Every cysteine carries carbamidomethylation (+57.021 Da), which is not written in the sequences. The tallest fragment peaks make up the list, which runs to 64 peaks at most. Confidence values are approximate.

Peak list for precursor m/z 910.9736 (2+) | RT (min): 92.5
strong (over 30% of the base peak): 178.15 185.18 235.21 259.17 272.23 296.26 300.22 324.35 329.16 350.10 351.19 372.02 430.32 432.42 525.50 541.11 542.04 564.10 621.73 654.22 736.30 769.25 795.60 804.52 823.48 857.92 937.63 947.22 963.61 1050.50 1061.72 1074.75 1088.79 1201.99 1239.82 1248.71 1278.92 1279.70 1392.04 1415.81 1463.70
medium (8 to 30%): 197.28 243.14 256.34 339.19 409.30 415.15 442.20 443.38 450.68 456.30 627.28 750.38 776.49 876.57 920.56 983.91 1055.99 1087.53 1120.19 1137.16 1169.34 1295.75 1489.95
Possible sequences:
1. LTTGGIEVIGGYLDQER | good, 90%
Elemental formula: C79H129N21O28; Calculated monoisotopic mass: 1819.9316 Da; Precursor error: +0.6 ppm; Explained intensity: 21%; Order taken from the database: L1-G5, E7-V8, Y12-D14, Q15-R17
Fragment assignments: {"y3+ +QER": 432.42, "y6+ +YLD": 823.48, "y8+ +GG": 937.63, "y9+ +I": 1050.50, "y11+ +EV": 1278.92, "y12+ +I": 1392.04, "b5+": 430.32, "y8-NH3+": 920.56, "b2-H2O+": 197.28, "b6-H2O+": 525.50, "a15+": 1489.95}

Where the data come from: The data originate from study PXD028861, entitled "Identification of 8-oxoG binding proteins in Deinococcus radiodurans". This sample is of Deinococcus radiodurans R1 = ATCC 13939 = DSM 20539 origin. Enzyme used for proteolysis: trypsin. The fragmentation method was HCD. The fragment scans are low resolution (about ±0.5 m/z).